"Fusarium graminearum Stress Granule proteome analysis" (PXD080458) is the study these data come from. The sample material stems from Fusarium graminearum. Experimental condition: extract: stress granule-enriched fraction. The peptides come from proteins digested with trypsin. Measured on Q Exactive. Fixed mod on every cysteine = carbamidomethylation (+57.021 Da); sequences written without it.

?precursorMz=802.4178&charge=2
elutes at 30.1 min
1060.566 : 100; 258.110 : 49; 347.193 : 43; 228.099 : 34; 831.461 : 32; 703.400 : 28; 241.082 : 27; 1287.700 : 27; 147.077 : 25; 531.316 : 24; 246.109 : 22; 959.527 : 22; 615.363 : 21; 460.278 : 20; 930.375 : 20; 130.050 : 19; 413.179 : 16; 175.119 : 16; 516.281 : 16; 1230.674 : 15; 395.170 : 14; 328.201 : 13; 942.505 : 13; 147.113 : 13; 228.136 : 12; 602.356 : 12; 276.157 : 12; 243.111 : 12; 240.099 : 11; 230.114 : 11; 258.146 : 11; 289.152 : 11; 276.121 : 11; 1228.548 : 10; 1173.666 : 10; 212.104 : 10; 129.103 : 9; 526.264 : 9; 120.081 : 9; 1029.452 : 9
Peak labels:
129.103	y1-H2O
147.113	y1
212.104	internal-TQ-H2O
228.099	b3-H2O
228.136	internal-GGI
230.114	internal-TQ
243.111	internal-GAGG
246.109	b3
258.146	y2-H2O
276.157	y2
347.193	y3
413.179	b6-H2O
460.278	y4
526.264	b7-H2O
531.316	y5
602.356	y6
703.400	y7
831.461	y8
942.505	y9-NH3
959.527	y9
1060.566	y10
1173.666	y11
1230.674	y12
1287.700	y13
Leading candidate: STGAGGITQQTAAIAEK (99%)
Modified residues: none
Molecular formula: C66H114N20O26
Theoretical neutral mass: 1602.8213 Da
Error: -0.2 ppm
Bond coverage: 14 of 16
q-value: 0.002
Taxon: Gibberella zeae
Neutral mass: 1602.821 Da
Order not shown by the fragments: S1-G3